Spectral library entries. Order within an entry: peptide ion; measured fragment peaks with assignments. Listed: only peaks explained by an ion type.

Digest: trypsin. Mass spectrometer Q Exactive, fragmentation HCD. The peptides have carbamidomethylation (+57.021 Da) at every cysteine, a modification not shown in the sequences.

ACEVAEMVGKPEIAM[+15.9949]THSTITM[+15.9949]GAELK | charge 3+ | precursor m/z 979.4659
204.080: 11 "a2",
227.102: 11 "internal-PE",
232.074: 60 "b2",
260.196: 25 "y2",
285.191: 8 "internal-VGK",
290.080: 20 "internal-CE",
300.155: 9 "internal-EVA",
332.127: 15 "internal-AEM",
340.186: 8 "internal-PEI",
361.117: 100 "b3",
371.228: 7 "y3-H2O",
389.148: 21 "internal-CEV",
389.239: 7 "y3",
431.195: 11 "internal-VAEM",
432.191: 15 "a4",
460.185: 41 "b4",
503.228: 6 "a5",
517.297: 12 "y5",
531.223: 16 "b5",
660.264: 24 "b6",
701.381: 10 "y7-CH4SO",
765.379: 13 "y7",
791.304: 18 "b7",
890.376: 9 "b8",
899.455: 21 "y17-CH4SO^2",
899.956: 25 "y17-CH4SO^2 M+1",
915.515: 7 "y9-CH4SO",
931.453: 24 "y17^2",
958.134: 12 "parent-CH4SO^3",
958.468: 29 "parent-CH4SO^3 M+1",
992.013: 23 "y19-CH4SO^2",
1002.544: 14 "y10-CH4SO",
1024.012: 22 "y19^2",
1041.547: 12 "y20-CH4SO^2",
1042.051: 18 "y20-CH4SO^2 M+1",
1066.543: 23 "y10",
1073.546: 9 "y20^2",
1074.050: 15 "y20^2 M+1",
1107.068: 12 "y21-CH4SO^2",
1139.066: 11 "y21^2",
1139.577: 19 "y21^2 M+1",
1203.596: 16 "y11",
1207.109: 14 "y23-CH4SO^2",
1207.609: 25 "y23-CH4SO^2 M+1",
1239.109: 12 "y23^2",
1304.650: 9 "y12",
1458.720: 6 "y14-CH4SO",
1797.901: 15 "y17-CH4SO",
1861.897: 11 "y17"
How sure: 99%